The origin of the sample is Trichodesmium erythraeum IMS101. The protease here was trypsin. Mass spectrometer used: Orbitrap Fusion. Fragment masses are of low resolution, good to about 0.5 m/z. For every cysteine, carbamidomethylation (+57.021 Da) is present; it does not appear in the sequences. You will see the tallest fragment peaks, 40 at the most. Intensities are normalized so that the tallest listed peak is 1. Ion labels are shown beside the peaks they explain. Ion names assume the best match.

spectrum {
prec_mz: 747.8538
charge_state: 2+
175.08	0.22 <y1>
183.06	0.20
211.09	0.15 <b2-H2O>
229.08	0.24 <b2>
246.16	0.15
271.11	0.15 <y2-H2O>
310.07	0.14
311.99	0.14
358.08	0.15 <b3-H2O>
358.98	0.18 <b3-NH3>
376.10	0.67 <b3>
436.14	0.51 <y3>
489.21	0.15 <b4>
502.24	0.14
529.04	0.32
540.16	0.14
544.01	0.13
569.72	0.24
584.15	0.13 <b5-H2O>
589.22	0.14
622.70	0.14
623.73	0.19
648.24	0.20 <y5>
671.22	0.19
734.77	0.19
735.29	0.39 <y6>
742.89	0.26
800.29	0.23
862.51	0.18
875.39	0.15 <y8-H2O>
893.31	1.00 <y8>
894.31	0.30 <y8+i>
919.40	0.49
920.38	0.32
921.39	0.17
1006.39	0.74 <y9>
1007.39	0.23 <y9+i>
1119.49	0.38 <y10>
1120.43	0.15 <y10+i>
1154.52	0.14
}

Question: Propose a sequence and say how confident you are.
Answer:
- NNM[+15.9949]ILGTSPDFNR 0.99